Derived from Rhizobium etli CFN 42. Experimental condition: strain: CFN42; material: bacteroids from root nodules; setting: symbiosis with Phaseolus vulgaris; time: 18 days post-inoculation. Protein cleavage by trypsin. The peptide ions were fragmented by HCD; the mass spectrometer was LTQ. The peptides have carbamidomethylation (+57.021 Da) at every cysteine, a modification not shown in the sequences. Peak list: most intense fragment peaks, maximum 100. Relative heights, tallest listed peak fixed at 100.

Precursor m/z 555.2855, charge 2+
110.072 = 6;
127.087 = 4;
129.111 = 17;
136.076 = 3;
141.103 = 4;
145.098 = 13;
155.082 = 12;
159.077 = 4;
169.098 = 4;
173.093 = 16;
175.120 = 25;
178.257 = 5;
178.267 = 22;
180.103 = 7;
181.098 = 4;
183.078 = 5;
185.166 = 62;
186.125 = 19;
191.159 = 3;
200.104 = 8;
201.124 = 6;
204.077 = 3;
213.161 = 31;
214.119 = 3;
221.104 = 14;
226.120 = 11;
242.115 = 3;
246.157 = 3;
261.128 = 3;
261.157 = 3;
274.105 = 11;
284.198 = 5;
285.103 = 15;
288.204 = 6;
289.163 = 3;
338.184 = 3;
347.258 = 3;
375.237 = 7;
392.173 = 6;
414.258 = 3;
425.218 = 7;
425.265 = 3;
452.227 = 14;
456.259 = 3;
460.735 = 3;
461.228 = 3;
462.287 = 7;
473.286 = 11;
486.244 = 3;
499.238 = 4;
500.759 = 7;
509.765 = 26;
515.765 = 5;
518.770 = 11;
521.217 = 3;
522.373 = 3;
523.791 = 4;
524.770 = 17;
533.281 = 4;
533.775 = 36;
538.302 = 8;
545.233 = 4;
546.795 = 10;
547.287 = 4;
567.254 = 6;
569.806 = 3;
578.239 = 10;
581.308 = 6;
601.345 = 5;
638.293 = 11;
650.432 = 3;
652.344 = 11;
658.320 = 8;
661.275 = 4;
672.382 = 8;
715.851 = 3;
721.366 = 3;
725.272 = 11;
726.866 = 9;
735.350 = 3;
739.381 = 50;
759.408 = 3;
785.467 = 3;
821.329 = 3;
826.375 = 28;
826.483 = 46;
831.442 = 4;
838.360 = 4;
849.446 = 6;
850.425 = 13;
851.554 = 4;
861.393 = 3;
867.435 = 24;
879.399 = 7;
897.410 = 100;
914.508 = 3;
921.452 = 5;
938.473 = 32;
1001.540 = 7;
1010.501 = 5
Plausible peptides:
#1 VIASTADYNR (confidence 0.99)
Calculated monoisotopic mass: 1108.5513 Da; Organism: Rhizobium etli
Fragment matches: 175.120 [y1 +R], 289.163 [y2 +N], 452.227 [y3 +Y], 567.254 [y4 +D], 638.293 [y5 +A], 826.375 [y7 +ST], 897.410 [y8 +A], 1010.501 [y9 +I], 213.161 [b2 +VI], 284.198 [b3 +A], 879.399 [y8-H2O], 185.166 [a2], 136.076 [Imm-Y]
Probable co-eluting peptide: ATAQSNYSLR/2 at m/z 555.78, with 173.093 [b2], 288.204 [y2], 375.237 [y3], 538.302 [y4], 652.344 [y5], 739.381 [y6], 867.435 [y7], 938.473 [y8]